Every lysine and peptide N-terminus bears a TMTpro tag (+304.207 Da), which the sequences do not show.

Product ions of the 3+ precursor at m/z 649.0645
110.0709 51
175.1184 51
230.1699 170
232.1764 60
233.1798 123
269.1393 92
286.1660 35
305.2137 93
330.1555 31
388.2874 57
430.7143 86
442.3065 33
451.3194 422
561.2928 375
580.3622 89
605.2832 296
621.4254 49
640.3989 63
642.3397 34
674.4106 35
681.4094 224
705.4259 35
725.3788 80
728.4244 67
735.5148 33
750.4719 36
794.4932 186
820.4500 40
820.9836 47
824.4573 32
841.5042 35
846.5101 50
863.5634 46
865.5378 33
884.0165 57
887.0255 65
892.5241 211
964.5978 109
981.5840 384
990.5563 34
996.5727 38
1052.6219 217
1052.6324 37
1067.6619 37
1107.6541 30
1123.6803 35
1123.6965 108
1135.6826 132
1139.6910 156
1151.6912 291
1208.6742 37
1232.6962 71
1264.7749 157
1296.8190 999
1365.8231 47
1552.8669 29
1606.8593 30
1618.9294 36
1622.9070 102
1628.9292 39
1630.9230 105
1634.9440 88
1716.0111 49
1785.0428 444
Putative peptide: KEDAVLTEK (prob. 99%)
Modified residues: only the fixed ones
Elemental formula: C68[13C]21H152N14[15N]6O26
Calculated mass: 1944.1713 Da
Precursor mass error: +0.2 ppm
Bonds covered: 7 of 8
From protein: Sulfhydryl oxidase 1 (Qsox1, Q8BND5)
Position in protein: 382-390
Taxon: Mus musculus
Observed mass: 1944.172 Da
Residues whose order the peaks leave open: E2-D3
Annotation: 305.2137 whole tag, 451.3194 y1+, 580.3622 y2+, 674.4106 b7-H2O++, 681.4094 y3+, 794.4932 y4+, 964.5978 y6+, 981.5840 b3+, 1052.6219 b4+, 1123.6965 a5+, 1151.6912 b5+, 1208.6742 y8+, 1264.7749 b6+, 1365.8231 b7+

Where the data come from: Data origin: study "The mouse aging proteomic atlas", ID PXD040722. Sample organism: Mus musculus. Protease for the digest: trypsin. Data were collected on Orbitrap Fusion Lumos.